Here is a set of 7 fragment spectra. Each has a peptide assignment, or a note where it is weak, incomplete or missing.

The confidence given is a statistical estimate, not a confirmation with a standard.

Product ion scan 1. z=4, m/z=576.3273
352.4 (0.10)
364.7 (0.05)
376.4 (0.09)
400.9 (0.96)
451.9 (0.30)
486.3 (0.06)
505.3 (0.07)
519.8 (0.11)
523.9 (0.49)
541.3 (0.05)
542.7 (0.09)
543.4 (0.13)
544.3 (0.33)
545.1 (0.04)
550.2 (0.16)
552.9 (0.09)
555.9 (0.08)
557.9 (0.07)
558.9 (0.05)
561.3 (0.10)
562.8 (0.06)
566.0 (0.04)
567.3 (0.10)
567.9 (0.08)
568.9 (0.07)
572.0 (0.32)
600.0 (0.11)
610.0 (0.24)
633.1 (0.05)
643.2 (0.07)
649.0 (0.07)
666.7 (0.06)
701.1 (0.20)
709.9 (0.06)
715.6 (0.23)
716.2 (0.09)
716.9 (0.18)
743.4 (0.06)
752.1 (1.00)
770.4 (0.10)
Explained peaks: [(752.1, "y11^2"), (400.9, "b5^2"), (572.0, "precursor-H2O^4"), (451.9, "y5^2"), (610.0, "y8^2"), (701.1, "b11^2"), (519.8, "b12^3"), (600.0, "b9^2"), (376.4, "y1"), (552.9, "y7^2"), (505.3, "y2"), (486.3, "b7^2")]
ID: [+229.1629]-RLVSDGNINSDRIQEK[+229.1629]
How sure: 99%
Alternatives: n/a

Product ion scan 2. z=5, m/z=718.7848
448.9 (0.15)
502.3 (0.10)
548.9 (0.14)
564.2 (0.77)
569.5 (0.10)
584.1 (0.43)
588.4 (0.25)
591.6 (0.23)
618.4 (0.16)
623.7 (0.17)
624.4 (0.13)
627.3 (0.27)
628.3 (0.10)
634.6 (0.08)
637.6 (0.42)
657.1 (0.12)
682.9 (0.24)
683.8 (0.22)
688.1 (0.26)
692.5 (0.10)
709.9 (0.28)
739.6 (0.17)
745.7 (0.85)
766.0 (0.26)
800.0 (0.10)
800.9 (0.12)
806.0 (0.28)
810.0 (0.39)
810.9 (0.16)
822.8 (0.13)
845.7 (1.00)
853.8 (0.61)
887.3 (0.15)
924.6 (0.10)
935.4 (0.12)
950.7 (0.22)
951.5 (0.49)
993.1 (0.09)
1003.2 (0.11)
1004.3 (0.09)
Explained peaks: [(845.7, "y14^2"), (564.2, "y14^3"), (951.5, "b13^2"), (766.0, "b10^2"), (688.1, "y11^2"), (588.4, "y9^2")]
ID: [+229.1629]-SEPVK[+229.1629]EEGSELEQPFAQATSSVGPDRK[+229.1629]
How sure: 90%
Alternatives: n/a

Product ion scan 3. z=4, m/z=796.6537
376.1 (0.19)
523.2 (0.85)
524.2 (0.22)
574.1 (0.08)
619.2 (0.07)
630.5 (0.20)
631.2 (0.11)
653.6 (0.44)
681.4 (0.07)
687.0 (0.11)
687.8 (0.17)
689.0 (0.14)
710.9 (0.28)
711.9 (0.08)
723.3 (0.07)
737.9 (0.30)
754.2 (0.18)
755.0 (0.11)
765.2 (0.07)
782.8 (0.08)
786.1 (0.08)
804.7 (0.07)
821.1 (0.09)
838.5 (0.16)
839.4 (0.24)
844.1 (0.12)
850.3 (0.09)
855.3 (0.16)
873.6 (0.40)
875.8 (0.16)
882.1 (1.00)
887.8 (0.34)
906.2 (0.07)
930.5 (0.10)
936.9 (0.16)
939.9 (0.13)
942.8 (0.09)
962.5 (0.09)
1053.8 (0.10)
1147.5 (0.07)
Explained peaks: [(523.2, "y2"), (653.6, "y10^2"), (873.6, "b14-H2O^2"), (737.9, "b11^2"), (710.9, "y11^2"), (839.4, "b13^2"), (524.2, "y2 13C"), (376.1, "y1"), (855.3, "y14^2"), (939.9, "b15^2"), (1053.8, "b17^2"), (962.5, "y16^2"), (906.2, "y15^2"), (723.3, "y4"), (1147.5, "b8")]
ID: [+229.1629]-QNQDAFDVIITDSSDPMGPAESLFK[+229.1629]
How sure: 90%
Alternatives: n/a

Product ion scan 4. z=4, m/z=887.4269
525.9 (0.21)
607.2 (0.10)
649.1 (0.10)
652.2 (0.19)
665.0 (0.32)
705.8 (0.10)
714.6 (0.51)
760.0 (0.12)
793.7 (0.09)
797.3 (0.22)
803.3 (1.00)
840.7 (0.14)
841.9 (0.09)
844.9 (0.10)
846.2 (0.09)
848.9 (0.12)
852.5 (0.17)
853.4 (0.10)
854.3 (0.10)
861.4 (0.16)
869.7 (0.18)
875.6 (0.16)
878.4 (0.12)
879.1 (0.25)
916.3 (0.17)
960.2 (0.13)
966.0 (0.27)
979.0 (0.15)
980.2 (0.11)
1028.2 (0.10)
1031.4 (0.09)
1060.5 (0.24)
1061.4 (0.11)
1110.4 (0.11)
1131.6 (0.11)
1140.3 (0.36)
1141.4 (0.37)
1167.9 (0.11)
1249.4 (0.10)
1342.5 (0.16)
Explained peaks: [(803.3, "b19^3"), (714.6, "b11^2"), (665.0, "b10^2"), (966.0, "b23^3"), (1060.5, "y15^2"), (525.9, "b8^2"), (1342.5, "y20^2"), (979.0, "y14^2"), (1110.4, "y16^2"), (1167.9, "y17^2"), (1249.4, "y18^2")]
ID: [+229.1629]-NAPHSQGEYDVYSTFQSHEPEFDYLK[+229.1629]
How sure: 90%
Alternatives: n/a

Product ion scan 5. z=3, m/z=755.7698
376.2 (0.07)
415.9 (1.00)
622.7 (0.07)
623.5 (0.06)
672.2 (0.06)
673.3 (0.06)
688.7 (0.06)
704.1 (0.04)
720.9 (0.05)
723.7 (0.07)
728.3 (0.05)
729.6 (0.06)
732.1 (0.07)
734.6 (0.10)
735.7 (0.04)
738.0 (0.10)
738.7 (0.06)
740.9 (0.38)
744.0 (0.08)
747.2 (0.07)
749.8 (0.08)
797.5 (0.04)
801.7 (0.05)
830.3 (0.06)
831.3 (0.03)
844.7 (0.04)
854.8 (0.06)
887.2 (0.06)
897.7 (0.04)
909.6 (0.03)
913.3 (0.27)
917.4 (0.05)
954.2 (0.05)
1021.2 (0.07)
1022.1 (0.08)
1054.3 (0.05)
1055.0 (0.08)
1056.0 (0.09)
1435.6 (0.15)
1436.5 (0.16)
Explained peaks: [(415.9, "y3^2 or y7^3"), (1436.5, "b11 13C"), (1435.6, "b11"), (749.8, "precursor-H2O^3"), (622.7, "y7^2"), (376.2, "y1"), (1021.2, "b7"), (672.2, "b4"), (830.3, "y3"), (954.2, "y13^2"), (797.5, "y10^2"), (831.3, "y3 13C")]
ID: [+229.1629]-EIAEAYDVLSDPK[+229.1629]K[+229.1629]
How sure: 80%
Alternatives: [+229.1629]-EVAEAYEVLSDPK[+229.1629]K[+229.1629] (10%)

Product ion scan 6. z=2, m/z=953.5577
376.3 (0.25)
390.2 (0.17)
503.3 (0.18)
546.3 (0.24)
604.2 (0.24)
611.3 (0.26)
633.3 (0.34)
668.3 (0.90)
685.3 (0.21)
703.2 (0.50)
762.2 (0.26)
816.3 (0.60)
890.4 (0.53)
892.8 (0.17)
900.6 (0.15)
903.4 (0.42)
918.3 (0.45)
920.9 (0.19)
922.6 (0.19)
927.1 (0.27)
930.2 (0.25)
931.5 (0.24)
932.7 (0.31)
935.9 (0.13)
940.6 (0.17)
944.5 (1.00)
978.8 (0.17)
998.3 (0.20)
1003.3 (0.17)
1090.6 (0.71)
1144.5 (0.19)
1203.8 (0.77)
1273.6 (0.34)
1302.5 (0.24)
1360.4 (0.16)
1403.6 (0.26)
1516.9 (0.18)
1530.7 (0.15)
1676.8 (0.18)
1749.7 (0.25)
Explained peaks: [(944.5, "precursor-H2O^2"), (1203.8, "y9"), (1090.6, "y8"), (816.3, "b5"), (890.4, "y6"), (703.2, "b4"), (903.4, "b6"), (633.3, "y4"), (1273.6, "b9"), (1403.6, "y11"), (762.2, "y5"), (376.3, "y1"), (1302.5, "y10"), (604.2, "b3"), (546.3, "y3"), (685.3, "b4-H2O"), (998.3, "b7-H2O"), (1144.5, "b8"), (1516.9, "y12"), (503.3, "b2"), (390.2, "b1"), (1003.3, "y7"), (1530.7, "b12")]
ID: [+229.1629]-C[+57.0215]LTVLSLQESGLK[+229.1629]
How sure: 99%
Alternatives: n/a

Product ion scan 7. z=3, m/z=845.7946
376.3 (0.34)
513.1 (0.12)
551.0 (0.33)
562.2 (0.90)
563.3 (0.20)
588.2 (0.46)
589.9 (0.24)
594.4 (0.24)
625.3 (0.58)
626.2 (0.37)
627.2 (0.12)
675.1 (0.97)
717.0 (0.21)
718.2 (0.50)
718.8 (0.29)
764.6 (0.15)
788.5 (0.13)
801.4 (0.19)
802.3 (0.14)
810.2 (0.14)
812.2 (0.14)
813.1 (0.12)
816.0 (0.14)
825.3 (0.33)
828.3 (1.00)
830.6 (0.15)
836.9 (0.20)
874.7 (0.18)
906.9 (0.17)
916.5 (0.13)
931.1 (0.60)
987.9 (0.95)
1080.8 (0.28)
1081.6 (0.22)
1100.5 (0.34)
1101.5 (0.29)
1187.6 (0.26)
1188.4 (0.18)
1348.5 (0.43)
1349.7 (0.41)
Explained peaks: [(675.1, "b10^2"), (987.9, "b17^2"), (562.2, "y2"), (931.1, "b16^2"), (625.3, "b9^2"), (718.2, "b11^2"), (1348.5, "b10"), (1349.7, "b10 13C"), (376.3, "y1"), (1100.5, "y8"), (551.0, "y8^2"), (1101.5, "y8 13C"), (1080.8, "b18^2"), (1187.6, "y9"), (594.4, "y9^2"), (563.3, "y2 13C"), (801.4, "b13-H2O^2"), (874.7, "b15^2"), (810.2, "b13^2"), (916.5, "y6"), (788.5, "y4")]
ID: [+229.1629]-FEDAVQQMAVSPSGALLWK[+229.1629]
How sure: 90%
Alternatives: n/a

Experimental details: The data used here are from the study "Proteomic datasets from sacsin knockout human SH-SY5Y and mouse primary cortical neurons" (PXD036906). Sample source (organism): Mus musculus. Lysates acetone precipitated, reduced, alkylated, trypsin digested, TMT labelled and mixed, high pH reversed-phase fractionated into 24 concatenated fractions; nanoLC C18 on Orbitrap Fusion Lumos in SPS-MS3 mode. The digest was prepared with trypsin. MS2 fragmentation method: CID. MS2 resolution: low (0.5 m/z tolerance).